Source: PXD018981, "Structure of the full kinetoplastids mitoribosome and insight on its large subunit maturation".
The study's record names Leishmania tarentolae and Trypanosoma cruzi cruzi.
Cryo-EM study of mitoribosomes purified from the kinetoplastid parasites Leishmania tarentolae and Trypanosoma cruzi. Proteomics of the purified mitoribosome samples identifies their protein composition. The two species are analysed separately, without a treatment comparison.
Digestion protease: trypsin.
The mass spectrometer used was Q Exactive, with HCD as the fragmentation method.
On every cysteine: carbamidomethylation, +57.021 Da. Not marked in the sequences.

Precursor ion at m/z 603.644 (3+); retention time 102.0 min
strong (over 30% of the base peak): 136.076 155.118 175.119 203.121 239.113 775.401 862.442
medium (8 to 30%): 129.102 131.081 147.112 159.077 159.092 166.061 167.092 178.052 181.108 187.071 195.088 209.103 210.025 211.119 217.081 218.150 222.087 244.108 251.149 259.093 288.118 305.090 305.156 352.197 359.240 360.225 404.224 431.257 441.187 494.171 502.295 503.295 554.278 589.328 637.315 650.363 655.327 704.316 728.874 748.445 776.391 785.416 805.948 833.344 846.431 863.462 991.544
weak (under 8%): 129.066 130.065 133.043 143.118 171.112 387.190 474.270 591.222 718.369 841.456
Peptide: HAMTITYGADGFQLRK (0.99)
Molecular formula: C80H125N23O23S; Monoisotopic mass: 1807.9039 Da; Explained intensity: 22%; Bond coverage: 8 of 15; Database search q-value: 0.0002
Annotation: y1-H2O (129.102); immonium Y (136.076); y1 (147.112); a2 (181.108); b2 (209.103); b4 (441.187); b5 (554.278); b6-H2O (637.315); b6 (655.327); y6 (748.445); y7-NH3 (846.431); y7 (863.462); y9 (991.544)
Apparently also in the isolation window: WGTPDFVTGAR/2 at m/z 603.80, with y1 (175.119); b2 (244.108); y4 (404.224); y5 (503.295); y6 (650.363); y8 (862.442)